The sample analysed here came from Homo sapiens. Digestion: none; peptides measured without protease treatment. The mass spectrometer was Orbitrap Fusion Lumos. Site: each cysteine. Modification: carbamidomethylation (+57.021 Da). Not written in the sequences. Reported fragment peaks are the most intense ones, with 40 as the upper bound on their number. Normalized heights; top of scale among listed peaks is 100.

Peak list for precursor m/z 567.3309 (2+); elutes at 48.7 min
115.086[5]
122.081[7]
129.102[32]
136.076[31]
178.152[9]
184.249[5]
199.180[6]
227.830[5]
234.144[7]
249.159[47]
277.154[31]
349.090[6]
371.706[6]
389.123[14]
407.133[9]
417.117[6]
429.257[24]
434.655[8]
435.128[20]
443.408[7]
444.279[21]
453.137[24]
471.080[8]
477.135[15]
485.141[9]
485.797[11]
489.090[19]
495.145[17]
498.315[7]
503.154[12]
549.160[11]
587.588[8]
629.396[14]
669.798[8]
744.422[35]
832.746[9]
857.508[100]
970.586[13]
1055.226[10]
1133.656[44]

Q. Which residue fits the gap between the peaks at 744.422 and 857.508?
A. A residue mass of 113.084, that of leucine or isoleucine (L/I), matches the observed gap of 113.086.

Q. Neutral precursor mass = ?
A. (m/z − 1.00728) × 2 = 1132.647 Da.

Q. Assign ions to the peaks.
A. y1-H2O = 129.102, Y immonium = 136.076, y2 = 234.144, a2 = 249.159, b2 = 277.154, y8^2+ = 429.257, y4 = 444.279, y9^2+ = 485.797, y6 = 629.396, y7 = 744.422, y8 = 857.508, y9 = 970.586, parent = 1133.656

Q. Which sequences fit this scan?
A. YLLDGKPLSK [99%]